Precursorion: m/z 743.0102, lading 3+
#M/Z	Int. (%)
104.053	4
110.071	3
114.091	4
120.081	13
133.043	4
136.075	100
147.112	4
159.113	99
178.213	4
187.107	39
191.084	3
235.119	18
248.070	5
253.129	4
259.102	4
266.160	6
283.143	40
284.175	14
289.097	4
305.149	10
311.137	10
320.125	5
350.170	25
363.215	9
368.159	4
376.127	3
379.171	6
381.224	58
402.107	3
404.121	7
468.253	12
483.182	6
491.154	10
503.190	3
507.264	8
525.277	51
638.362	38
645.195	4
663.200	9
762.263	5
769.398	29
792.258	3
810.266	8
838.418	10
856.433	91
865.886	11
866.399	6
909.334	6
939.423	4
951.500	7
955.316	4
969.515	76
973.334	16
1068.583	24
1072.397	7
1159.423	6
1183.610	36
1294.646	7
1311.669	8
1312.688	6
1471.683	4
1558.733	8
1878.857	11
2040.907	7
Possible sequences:
1) SVYFGDSC[Carbamidomethyl]QDVLSMLGSPHK, very strong
Modified residues: carbamidomethylation on C8 | Formula: C96H147N25O32S2 | Calculated mass: 2226.0085 Da | Error: +0.1 ppm | Bonds covered: 17 of 19 | Observed mass: 2226.009 Da | Order not fixed by the main ion series: S1-V2, G5-D6
Peak assignments: 147.112 = y1+, 284.175 = y2+, 381.224 = y3+, 468.253 = y4+, 525.277 = y5+, 638.362 = y6+, 769.398 = y7+, 856.433 = y8+, 969.515 = y9+, 1068.583 = y10+, 1183.610 = y11+, 1311.669 = y12+, 1471.683 = y13+, 1558.733 = y14+, 865.886 = y16++, 939.423 = y17++, 2040.907 = y18+, 187.107 = b2+, 350.170 = b3+, 1159.423 = b10+, 266.160 = y2-H2O+, 363.215 = y3-H2O+, 507.264 = y5-H2O+, 838.418 = y8-H2O+, 951.500 = y9-H2O+, 1294.646 = y12-NH3+, 159.113 = a2+, 235.119 = int PH, 248.070 = int SC[Carbamidomethyl], 283.143 = int YF-CO, 289.097 = int C[Carbamidomethyl]Q, 311.137 = int YF, 320.125 = int FGD, 368.159 = int YFG, 376.127 = int SC[Carbamidomethyl]Q, 379.171 = int GSPH, 404.121 = int C[Carbamidomethyl]QD, 491.154 = int DSC[Carbamidomethyl]Q, 503.190 = int C[Carbamidomethyl]QDV, 104.053 = imm M, 110.071 = imm H, 120.081 = imm F, 133.043 = imm C(cam), 136.075 = imm Y

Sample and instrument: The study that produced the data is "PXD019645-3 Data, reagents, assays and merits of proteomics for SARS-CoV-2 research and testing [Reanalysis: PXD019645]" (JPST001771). Cell lysates digested, peptides fractionated into many fractions (possibly stable isotope labelled), analysed by LC-MS/MS on an Orbitrap Fusion Lumos; reanalysed with MaxQuant. Sample details: material: cells. Enzyme: trypsin. For these measurements the instrument was Orbitrap Fusion Lumos.